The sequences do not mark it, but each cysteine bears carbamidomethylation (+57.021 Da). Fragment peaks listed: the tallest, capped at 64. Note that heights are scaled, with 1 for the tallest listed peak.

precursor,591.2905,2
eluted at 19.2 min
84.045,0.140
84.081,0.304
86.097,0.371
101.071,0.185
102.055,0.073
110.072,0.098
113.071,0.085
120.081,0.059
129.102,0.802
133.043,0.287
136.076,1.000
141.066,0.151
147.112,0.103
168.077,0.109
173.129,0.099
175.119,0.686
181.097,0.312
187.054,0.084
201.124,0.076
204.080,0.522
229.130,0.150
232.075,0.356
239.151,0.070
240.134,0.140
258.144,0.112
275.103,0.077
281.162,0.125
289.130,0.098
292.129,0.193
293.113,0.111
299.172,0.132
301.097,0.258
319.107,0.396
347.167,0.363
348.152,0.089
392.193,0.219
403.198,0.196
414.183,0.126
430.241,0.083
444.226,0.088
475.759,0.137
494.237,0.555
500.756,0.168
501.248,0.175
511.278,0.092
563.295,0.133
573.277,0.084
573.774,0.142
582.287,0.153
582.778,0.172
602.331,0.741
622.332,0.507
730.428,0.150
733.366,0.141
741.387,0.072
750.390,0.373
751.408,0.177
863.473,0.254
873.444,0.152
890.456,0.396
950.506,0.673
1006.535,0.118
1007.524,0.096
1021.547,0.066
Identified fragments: y1 +R at 175.119 | y3 +GD at 347.167 | y4 +F at 494.237 | y5 +K at 622.332 | y6 +Q at 750.390 | y7 +L at 863.473 | y8 +S at 950.506 | y8++ at 475.759 | y9 +A at 1021.547 | y9++ at 511.278 | b2 +CA at 232.075 | b3 +S at 319.107 | y6-NH3 at 733.366 | b3-H2O at 301.097 | b4-H2O at 414.183 | a1 at 133.043 | a2 at 204.080 | parent-H2O++ at 582.287 | parent-NH3++ at 582.778 | int. SL-CO at 173.129 | int. SL at 201.124 | immonium Q-NH3 at 84.045 | immonium K-NH3 at 84.081 | immonium L/I at 86.097 | immonium Q at 101.071 | immonium F at 120.081
Candidate: CASLQKFGDR [confident, 99%]
PTMs: only the fixed ones | Calculated mass: 1180.5659 Da | Cleavages seen: 8 of 9 | Order not fixed by the main ion series: G8-D9

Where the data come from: The sample is from Ursus arctos arctos. The digest was prepared with trypsin. Tandem mass spectra were obtained on Q Exactive HF by means of HCD fragmentation.